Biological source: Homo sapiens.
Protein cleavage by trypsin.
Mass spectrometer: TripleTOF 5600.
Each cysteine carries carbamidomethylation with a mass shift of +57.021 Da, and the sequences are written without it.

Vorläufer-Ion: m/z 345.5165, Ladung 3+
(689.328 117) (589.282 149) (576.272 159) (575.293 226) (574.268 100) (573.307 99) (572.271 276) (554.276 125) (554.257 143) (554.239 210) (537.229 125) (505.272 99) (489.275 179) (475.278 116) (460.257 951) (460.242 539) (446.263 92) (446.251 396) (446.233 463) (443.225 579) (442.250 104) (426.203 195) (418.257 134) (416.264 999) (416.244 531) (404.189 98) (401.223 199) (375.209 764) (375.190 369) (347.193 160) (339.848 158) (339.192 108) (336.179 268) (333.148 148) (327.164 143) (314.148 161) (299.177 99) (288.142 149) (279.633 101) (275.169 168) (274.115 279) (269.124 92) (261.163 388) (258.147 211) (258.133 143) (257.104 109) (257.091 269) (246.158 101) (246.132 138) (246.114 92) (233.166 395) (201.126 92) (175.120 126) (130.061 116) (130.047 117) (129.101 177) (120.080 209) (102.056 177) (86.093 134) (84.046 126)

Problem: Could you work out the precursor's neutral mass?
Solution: The m/z less the proton mass (1.00728), all multiplied by 3, is 1033.528 Da.

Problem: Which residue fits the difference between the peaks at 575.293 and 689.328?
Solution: The spacing of 114.035 matches asparagine (N), whose residue mass is 114.043.

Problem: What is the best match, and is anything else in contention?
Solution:
* FLNAENAQK - 0.85

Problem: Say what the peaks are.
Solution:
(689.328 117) [b6] (589.282 149) [n/a] (576.272 159) [n/a] (575.293 226) [b5] (574.268 100) [n/a] (573.307 99) [n/a] (572.271 276) [y5-17] (554.276 125) [n/a] (554.257 143) [n/a] (554.239 210) [n/a] (537.229 125) [n/a] (505.272 99) [n/a] (489.275 179) [n/a] (475.278 116) [n/a] (460.257 951) [y4] (460.242 539) [n/a] (446.263 92) [n/a] (446.251 396) [n/a] (446.233 463) [b4] (443.225 579) [y4-17] (442.250 104) [n/a] (426.203 195) [n/a] (418.257 134) [n/a] (416.264 999) [n/a] (416.244 531) [n/a] (404.189 98) [n/a] (401.223 199) [n/a] (375.209 764) [b3] (375.190 369) [n/a] (347.193 160) [n/a] (339.848 158) [precursor-17^3] (339.192 108) [n/a] (336.179 268) [n/a] (333.148 148) [n/a] (327.164 143) [n/a] (314.148 161) [int. NAQ] (299.177 99) [int. LNA] (288.142 149) [n/a] (279.633 101) [n/a] (275.169 168) [y2] (274.115 279) [n/a] (269.124 92) [n/a] (261.163 388) [b2] (258.147 211) [y2-17] (258.133 143) [n/a] (257.104 109) [n/a] (257.091 269) [n/a] (246.158 101) [n/a] (246.132 138) [n/a] (246.114 92) [n/a] (233.166 395) [a2] (201.126 92) [n/a] (175.120 126) [n/a] (130.061 116) [n/a] (130.047 117) [n/a] (129.101 177) [n/a] (120.080 209) [imm F] (102.056 177) [imm E] (86.093 134) [n/a] (84.046 126) [imm E-18]